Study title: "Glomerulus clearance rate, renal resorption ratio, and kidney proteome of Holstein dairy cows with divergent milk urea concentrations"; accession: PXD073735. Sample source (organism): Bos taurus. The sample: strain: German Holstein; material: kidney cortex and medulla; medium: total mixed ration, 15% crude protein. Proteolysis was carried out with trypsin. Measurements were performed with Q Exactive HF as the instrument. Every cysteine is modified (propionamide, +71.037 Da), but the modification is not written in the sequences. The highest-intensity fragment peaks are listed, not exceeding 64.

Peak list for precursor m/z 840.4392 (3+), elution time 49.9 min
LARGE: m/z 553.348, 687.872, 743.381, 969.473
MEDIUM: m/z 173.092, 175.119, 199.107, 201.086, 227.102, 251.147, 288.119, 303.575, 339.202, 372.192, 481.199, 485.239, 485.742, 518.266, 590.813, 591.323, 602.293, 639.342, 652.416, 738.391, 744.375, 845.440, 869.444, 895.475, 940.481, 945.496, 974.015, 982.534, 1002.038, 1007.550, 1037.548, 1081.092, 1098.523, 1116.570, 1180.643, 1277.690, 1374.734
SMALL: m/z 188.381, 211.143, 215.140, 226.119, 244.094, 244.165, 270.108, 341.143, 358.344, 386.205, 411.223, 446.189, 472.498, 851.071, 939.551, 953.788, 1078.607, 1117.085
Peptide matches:
1. ADTASALTVDVTPPPPKAPATVEDR: near certain
Elemental formula: C109H179N29O39; Precursor mass error: +1.7 ppm; Bonds covered: 12 of 24; Source protein: Golgi reassembly stacking protein 2 (GORASP2, A0A3Q1MS08); Organism: Bos taurus
Peak identities:
y1 175.119
b3-H2O 270.108
b3 288.119
b4-H2O 341.143
b5 446.189
y4 518.266
y11++ 590.813
y12++ 639.342
y13++ 687.872
y14++ 738.391
y16++ 845.440
y18++ 945.496
y19++ 1002.038
y20++ 1037.548
y21++ 1081.092
y11 1180.643
y12 1277.690
y13 1374.734